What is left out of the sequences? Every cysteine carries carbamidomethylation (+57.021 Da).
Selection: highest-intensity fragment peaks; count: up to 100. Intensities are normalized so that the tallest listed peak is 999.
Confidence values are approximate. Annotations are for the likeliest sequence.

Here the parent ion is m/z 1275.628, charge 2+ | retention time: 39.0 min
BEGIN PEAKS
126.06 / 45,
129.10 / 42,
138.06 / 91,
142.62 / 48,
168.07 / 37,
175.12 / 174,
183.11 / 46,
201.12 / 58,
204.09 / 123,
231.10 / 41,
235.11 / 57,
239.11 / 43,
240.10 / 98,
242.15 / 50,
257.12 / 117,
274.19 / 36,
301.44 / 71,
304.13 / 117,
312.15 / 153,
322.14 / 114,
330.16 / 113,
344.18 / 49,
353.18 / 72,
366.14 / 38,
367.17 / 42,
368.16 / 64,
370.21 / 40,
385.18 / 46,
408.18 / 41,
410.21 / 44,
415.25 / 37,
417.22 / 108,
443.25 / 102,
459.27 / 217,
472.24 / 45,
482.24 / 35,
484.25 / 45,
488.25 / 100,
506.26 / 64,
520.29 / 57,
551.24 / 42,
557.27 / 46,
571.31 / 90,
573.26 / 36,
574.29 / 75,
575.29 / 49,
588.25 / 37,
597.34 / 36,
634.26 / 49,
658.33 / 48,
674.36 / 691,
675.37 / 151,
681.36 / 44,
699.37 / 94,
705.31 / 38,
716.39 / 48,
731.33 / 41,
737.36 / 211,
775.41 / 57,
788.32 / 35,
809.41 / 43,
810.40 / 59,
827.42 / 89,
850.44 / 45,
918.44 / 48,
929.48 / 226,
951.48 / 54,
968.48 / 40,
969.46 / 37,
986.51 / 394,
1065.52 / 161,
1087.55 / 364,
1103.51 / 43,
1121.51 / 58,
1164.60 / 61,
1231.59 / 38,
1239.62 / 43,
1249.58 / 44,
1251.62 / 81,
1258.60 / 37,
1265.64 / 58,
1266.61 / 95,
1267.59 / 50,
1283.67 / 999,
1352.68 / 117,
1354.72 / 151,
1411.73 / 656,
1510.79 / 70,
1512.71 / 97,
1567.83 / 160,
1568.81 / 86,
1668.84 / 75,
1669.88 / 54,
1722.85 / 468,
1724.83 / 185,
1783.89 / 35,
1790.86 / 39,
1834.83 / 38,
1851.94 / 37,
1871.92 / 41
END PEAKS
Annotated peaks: y(1) +R = 175.12, y(4) +PFT = 520.29, y(6) +PG = 674.36, y(7) +T = 775.41, y(9) +PG = 929.48, y(10) +G = 986.51, y(11) +T = 1087.55, y(13) +PV = 1283.67, y(14) +A = 1354.72, y(15) +G = 1411.73, y(16) +V = 1510.79, y(17) +G = 1567.83, y(19) +DT = 1783.89, b(2) +SF = 235.11, b(3) +S = 322.14, b(5) +LA = 506.26, b(14) = 1267.59, b(3)-H2O = 304.13, b(4)-H2O = 417.22, b(5)-H2O = 488.25, b(6)-H2O = 575.29, b(12)-H2O = 1121.51, b(14)-H2O = 1249.58, precursor-H2O(2+) = 1266.61, internal SL-H2O = 183.11, internal SL = 201.12, internal PGTP = 353.18
Leading candidate: SFSLASSSDTGVGAPVTGPGTPGPFTR (prob. 99%)
PTMs: none | Molecular formula: C111H172N30O39 | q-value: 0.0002 | Neutral mass: 2549.241 Da | Residues the ladder does not order: S1-F2, L4-A5, D9-T10, P15-V16, P19-G20, P22-G23, P24-T26

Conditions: Derived from Equus caballus. Experimental condition: material: embryo (conceptus). Protein digestion was performed with trypsin. Peptides were fragmented with HCD and the spectra were recorded on Q Exactive HF.